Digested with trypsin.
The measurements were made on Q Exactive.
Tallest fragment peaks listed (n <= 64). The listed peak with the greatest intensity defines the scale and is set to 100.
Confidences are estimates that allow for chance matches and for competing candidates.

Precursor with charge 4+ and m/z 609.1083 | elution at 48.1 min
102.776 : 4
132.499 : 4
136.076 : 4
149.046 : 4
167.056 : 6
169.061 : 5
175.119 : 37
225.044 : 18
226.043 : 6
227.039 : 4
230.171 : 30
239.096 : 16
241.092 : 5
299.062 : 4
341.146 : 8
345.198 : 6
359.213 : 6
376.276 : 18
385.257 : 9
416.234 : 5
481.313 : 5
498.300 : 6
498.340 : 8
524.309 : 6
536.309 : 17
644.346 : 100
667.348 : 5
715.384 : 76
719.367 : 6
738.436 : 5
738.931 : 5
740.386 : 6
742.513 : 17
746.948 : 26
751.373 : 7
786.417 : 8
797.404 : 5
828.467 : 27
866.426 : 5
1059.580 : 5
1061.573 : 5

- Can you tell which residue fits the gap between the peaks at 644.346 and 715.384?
  Delta = 71.038; match: alanine (A) (residue mass 71.037).

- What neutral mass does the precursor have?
  It is 2432.404 Da, since (m/z − 1.00728) × 4 gives that value.

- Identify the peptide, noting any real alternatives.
  [+229.1629]-DALDAILPPSRPTDK[+229.1629]PLR (secure)

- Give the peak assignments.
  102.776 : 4 unassigned
132.499 : 4 unassigned
136.076 : 4 unassigned
149.046 : 4 unassigned
167.056 : 6 unassigned
169.061 : 5 unassigned
175.119 : 37 y1
225.044 : 18 unassigned
226.043 : 6 unassigned
227.039 : 4 unassigned
230.171 : 30 tag ion
239.096 : 16 unassigned
241.092 : 5 unassigned
299.062 : 4 unassigned
341.146 : 8 unassigned
345.198 : 6 b1
359.213 : 6 unassigned
376.276 : 18 unassigned
385.257 : 9 y3
416.234 : 5 b2
481.313 : 5 unassigned
498.300 : 6 y11+++
498.340 : 8 unassigned
524.309 : 6 unassigned
536.309 : 17 unassigned
644.346 : 100 b4
667.348 : 5 unassigned
715.384 : 76 b5
719.367 : 6 unassigned
738.436 : 5 b12++
738.931 : 5 b12++ iso1
740.386 : 6 unassigned
742.513 : 17 y4
746.948 : 26 y11++
751.373 : 7 unassigned
786.417 : 8 unassigned
797.404 : 5 unassigned
828.467 : 27 b6
866.426 : 5 unassigned
1059.580 : 5 unassigned
1061.573 : 5 unassigned

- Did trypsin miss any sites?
  Missed cleavages: none.

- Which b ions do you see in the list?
  b1, b2, b4, b5, b6 and b12.

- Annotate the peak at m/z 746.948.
  Ion y11++ is the peak at m/z 746.948: the last 11 residues (PPSRPTDKPLR), charge 2+.

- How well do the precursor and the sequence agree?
  Calculated m/z 609.1112 implies an error of -4.8 ppm.